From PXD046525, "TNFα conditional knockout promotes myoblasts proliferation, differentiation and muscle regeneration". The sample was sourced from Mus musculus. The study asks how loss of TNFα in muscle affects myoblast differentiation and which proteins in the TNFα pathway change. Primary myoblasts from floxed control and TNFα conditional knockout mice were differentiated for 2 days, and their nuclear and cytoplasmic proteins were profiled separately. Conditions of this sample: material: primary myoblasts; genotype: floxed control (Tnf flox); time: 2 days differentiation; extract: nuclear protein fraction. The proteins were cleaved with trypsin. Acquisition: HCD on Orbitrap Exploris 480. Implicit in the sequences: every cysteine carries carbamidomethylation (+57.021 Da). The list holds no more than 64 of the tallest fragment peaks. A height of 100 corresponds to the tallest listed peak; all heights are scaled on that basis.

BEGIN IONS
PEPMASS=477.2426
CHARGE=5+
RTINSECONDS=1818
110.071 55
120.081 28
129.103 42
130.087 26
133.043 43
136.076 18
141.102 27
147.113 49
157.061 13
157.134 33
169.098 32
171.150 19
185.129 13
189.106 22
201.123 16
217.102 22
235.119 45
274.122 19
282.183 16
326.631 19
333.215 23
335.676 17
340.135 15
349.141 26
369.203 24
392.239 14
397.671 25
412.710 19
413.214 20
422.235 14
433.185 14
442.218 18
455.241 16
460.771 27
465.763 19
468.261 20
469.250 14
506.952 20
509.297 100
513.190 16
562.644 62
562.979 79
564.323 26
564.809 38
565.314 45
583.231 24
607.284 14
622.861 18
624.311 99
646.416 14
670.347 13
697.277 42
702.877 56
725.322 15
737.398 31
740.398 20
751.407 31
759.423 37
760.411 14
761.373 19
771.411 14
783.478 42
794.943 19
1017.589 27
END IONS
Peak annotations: y(1) (147.113) | y(3) (333.215) | y(6) (646.416) | y(7) (783.478) | y(7)^2 (392.239) | y(8)^2 (460.771) | y(9) (1017.589) | y(9)^2 (509.297) | y(11)^2 (622.861) | y(12)^2 (702.877) | y(13)^2 (759.423) | y(14)^2 (794.943) | y(15)^3 (562.644) | b(5) (583.231) | b(6) (697.277) | b(6)^2 (349.141) | b(7)^2 (397.671) | b(8)^2 (433.185) | y(1)-H2O (129.103) | y(1)-NH3 (130.087) | y(10)-H2O^2 (564.323) | y(10)-NH3^2 (564.809) | b(6)-H2O^2 (340.135) | int. PA-CO (141.102) | int. AL-CO (157.134) | int. PA (169.098) | int. AL (185.129) | int. TV (201.123) | int. PH (235.119) | int. LC (274.122) | int. PAL (282.183) | int. HCTN (513.190) | imm H (110.071) | imm C(cam) (133.043) | y(15)^3 isotope (562.979) | y(10)-NH3^2 isotope (565.314)
Top hit: SPHCTNPALCVQPHHITVSVK, confident, 99%
Elemental formula: C102H164N32O30S2
Error: +1.4 ppm
Intensity explained: 66%
Observed mass: 2381.177 Da